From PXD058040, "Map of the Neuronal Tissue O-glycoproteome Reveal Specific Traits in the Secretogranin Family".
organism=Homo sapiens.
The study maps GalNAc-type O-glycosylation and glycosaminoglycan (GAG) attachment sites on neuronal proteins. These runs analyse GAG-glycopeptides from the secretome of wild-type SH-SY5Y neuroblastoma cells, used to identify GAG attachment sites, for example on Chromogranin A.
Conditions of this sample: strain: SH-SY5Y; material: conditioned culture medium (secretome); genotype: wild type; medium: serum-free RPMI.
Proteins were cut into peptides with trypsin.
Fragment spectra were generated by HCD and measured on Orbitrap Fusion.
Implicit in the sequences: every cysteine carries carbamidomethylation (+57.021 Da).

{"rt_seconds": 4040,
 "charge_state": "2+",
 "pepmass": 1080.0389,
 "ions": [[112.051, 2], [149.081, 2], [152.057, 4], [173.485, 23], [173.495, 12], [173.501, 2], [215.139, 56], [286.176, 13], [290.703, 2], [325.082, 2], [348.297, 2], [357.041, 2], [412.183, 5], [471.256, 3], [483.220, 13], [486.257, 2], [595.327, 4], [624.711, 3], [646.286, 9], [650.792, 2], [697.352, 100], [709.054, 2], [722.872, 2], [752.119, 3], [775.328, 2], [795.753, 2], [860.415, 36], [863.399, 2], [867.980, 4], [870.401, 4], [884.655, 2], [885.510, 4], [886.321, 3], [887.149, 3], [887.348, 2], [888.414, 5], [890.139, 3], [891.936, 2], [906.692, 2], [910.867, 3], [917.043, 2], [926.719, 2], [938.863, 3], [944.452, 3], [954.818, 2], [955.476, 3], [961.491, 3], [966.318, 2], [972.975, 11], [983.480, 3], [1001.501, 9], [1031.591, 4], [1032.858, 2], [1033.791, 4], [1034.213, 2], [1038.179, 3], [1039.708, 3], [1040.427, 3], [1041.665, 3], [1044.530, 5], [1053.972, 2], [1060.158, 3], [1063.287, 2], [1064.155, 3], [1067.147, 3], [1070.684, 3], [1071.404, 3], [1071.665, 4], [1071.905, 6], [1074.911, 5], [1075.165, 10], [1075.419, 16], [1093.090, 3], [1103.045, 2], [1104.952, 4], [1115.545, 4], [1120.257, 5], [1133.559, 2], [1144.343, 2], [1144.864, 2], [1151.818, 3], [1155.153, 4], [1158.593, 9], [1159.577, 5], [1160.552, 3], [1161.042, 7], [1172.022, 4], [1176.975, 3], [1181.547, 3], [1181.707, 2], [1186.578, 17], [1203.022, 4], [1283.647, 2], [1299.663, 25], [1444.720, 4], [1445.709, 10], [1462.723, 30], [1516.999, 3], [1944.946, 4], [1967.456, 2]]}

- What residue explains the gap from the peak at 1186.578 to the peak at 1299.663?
  Difference 113.085, in line with leucine or isoleucine (L/I) (residue mass 113.084).

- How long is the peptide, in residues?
  A total of 20 residues.

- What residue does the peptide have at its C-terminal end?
  Valine (V).

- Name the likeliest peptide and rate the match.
  DGTVLCELINALYPEGQAPV
Estimated confidence: secure

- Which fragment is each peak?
  215.139 = y2 | 286.176 = y3 | 412.183 = int. PEGQ | 471.256 = y5 | 483.220 = int. PEGQA | 486.257 = b5 | 646.286 = b6 | 697.352 = y7 | 775.328 = b7 | 860.415 = y8 | 870.401 = b8-H2O | 888.414 = b8 | 983.480 = b9-H2O | 1001.501 = b9 | 1044.530 = y10 | 1115.545 = b10 | 1186.578 = b11 | 1299.663 = b12 | 1444.720 = b13-H2O | 1445.709 = b13-NH3 | 1462.723 = b13 | 1944.946 = b18